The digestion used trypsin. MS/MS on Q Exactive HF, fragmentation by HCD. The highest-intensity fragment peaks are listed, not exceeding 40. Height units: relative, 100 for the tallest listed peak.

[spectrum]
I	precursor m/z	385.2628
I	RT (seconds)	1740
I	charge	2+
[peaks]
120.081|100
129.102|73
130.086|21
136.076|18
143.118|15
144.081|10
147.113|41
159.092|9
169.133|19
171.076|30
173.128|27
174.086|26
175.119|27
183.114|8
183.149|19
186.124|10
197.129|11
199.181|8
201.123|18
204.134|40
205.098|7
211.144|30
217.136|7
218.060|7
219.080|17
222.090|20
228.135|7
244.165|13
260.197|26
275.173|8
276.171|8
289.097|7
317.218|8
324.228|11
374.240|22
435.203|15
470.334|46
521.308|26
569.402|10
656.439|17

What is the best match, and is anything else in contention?
LSVPIIK (prob. 0.98)

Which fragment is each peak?
ion	m/z
y1	147.113
y2	260.197
y4	470.334
y5	569.402
y6	656.439
b2	201.123
y1-H2O	129.102
y1-NH3	130.086
b2-H2O	183.114
a2	173.128
int PII	324.228